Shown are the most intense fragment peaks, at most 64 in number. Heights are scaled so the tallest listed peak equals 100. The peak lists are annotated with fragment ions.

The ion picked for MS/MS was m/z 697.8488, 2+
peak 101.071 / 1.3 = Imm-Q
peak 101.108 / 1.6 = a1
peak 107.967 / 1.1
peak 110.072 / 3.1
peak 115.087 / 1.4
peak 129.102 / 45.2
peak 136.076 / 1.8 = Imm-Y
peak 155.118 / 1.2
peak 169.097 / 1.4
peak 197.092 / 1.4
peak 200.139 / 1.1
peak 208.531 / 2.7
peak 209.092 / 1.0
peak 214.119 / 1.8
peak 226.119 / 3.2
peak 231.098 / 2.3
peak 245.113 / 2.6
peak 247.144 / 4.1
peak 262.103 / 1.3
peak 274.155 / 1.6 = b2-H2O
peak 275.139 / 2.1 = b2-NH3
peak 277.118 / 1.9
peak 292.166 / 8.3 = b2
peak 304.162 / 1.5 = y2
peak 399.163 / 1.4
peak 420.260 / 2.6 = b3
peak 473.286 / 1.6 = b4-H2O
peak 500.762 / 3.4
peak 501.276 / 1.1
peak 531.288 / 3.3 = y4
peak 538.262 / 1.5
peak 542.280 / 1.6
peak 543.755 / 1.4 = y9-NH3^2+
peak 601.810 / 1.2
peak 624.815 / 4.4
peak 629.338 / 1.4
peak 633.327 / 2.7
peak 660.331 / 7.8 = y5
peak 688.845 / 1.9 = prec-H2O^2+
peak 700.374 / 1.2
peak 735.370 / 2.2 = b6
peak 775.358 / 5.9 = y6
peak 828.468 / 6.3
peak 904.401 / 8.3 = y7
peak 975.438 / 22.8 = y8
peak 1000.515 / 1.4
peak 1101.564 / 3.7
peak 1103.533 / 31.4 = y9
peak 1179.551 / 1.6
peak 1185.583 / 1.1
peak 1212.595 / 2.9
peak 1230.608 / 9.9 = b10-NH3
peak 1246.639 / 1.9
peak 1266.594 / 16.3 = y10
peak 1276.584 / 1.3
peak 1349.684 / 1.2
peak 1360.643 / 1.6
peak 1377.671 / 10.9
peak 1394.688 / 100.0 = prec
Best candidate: KYKAEDEVQRE
Confidence in the match: secure, 99%
Formula: C59H95N17O22; Theoretical neutral mass: 1393.6838 Da; Error: -0.5 ppm; Share of listed intensity explained: 64%; Bond coverage: 8 of 10; Residues whose order the peaks leave open: V8-Q9, R10-E11

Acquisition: Sample from Homo sapiens. Sample conditions: strain: HEK 293T cells (expression host); material: purified recombinant Sgk3 protein; extract: GluC digest. Cleavage enzyme: Glu-C. Acquired on Q Exactive. Multiply charged fragments may be listed at their singly charged m/z, since the data were charge-deconvoluted.